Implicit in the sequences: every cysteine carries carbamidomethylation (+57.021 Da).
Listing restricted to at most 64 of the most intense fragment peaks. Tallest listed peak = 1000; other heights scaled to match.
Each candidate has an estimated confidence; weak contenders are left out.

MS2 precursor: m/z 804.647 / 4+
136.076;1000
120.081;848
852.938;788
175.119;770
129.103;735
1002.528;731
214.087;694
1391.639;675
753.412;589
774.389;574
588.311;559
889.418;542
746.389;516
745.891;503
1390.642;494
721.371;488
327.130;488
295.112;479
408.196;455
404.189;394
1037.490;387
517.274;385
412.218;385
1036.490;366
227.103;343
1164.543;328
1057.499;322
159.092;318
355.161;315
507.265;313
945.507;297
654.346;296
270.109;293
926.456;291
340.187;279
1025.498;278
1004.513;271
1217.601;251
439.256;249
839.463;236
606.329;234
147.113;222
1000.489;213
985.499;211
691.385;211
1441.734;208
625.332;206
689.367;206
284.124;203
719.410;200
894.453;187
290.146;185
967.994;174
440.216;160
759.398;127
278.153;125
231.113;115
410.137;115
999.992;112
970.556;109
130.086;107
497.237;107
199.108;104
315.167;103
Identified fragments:
y1 +R 175.119
y2 +D 290.146
y13(2+) 745.891
y15(2+) +VD 852.938
y16(2+) +M(+15.99) 926.456
y17(2+) +F 999.992
y18(2+) +D 1057.499
b3 +DAK 315.167
b4 +P 412.218
b6 +LE 654.346
b7 +V 753.412
b11 1217.601
y16-CH4SO(2+) 894.453
y17-CH4SO(2+) 967.994
y18-CH4SO(2+) 1025.498
b9-H2O 985.499
internal-PLE 340.187
internal-DFM(+15.99) 410.137
internal-PLEV 439.256
immonium F 120.081
immonium Y 136.076
y13(2+) 13C 746.389
y17(2+) 13C 1000.489
Peptide matches:
  DAKPLEVYSVDFM(+15.99)VDNAQLGFLVSDRDR (probable, 90%)
Chemical formula: C141H219N37O47S
Theoretical neutral mass: 3214.5605 Da
Explained intensity: 39%
Bonds covered: 11 of 27
From protein: Cleavage and polyadenylation specificity factor subunit 1 (CPSF1, Q10570)
Neutral mass: 3214.559 Da

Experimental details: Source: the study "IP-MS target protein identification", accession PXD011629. Monoclonal antibodies were used to immunoprecipitate their target proteins from cell culture extracts, maize or zebrafish tissue lysates. The specific bands, identified by comparison with a negative antibody control on SDS-PAGE and Western blot, were excised and analysed by LC-MS/MS to identify the antigen. The sample: material: SDS-PAGE gel band of immunoprecipitate; treatment: immunoprecipitation with monoclonal antibody; extract: antibody pull-down, in-gel digest. Enzymatic digestion was performed using trypsin. The method of fragmentation was HCD.